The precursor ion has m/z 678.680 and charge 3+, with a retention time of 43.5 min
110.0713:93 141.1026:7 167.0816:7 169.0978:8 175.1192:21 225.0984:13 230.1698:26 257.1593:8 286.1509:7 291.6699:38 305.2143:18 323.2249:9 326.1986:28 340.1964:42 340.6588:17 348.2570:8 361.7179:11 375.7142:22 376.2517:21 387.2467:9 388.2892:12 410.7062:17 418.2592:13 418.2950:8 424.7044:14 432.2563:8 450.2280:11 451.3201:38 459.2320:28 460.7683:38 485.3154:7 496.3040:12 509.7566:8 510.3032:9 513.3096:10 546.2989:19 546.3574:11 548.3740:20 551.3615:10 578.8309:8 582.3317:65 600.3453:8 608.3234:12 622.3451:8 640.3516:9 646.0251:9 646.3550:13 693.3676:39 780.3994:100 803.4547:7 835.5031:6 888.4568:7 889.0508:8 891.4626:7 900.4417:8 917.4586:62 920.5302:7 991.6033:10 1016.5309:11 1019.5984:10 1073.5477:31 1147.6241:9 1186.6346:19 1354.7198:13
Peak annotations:
780.3994 → y7
110.0713 → imm(H)
582.3317 → b3-H3PO4
917.4586 → y8
340.1964 → b4-H3PO4²⁺
693.3676 → y6
460.7683 → b7-H3PO4²⁺
291.6699 → b3-H3PO4²⁺
1073.5477 → y10
459.2320 → y8²⁺
375.7142 → b5-H3PO4²⁺
175.1192 → y1
376.2517 → b1
546.2989 → y5
1186.6346 → y11
305.2143 → whole tag
340.6588 → b3²⁺
424.7044 → b5²⁺
646.3550 → precursor-H3PO4³⁺ isotope
1354.7198 → y13
225.0984 → int. HS
450.2280 → y8-H2O²⁺
1016.5309 → y9
513.3096 → b2
1019.5984 → b8-H3PO4
510.3032 → b8-H3PO4²⁺
646.0251 → precursor-H3PO4³⁺
348.2570 → a1
432.2563 → b6-H3PO4²⁺
257.1593 → b2²⁺
622.3451 → b10-H3PO4²⁺
578.8309 → b9-H3PO4²⁺
900.4417 → y8-NH3
169.0978 → int. PA
509.7566 → b7²⁺
485.3154 → a2
286.1509 → y2-NH3
141.1026 → int. PA-CO
920.5302 → b7-H3PO4
First choice: (tmtpro)-AHS(ph)PALGVHSFSGVQR
Confidence: near certain, 99%
Could also be: none found
Modified residues: a TMTpro tag on the N-terminus and phosphorylation on S3 | Formula: C80[13C]7H138N25[15N]2O27P | Theoretical neutral mass: 2033.0169 Da | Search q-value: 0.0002 | Order not shown by the fragments: P4-A5, S12-Q15

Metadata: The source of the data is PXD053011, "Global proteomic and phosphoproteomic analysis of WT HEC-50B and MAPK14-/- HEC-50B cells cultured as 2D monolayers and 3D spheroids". Source organism: Homo sapiens. The sample: strain: HEC-50B; material: cells; time: 12 days culture; extract: phosphopeptides (Fe-NTA enrichment); mixed conditions: wild type and MAPK14 knockout, 2D monolayer and 3D spheroid; fraction: 1. Proteins were cut into peptides with trypsin. How were the spectra acquired? On Orbitrap Exploris 480, using HCD.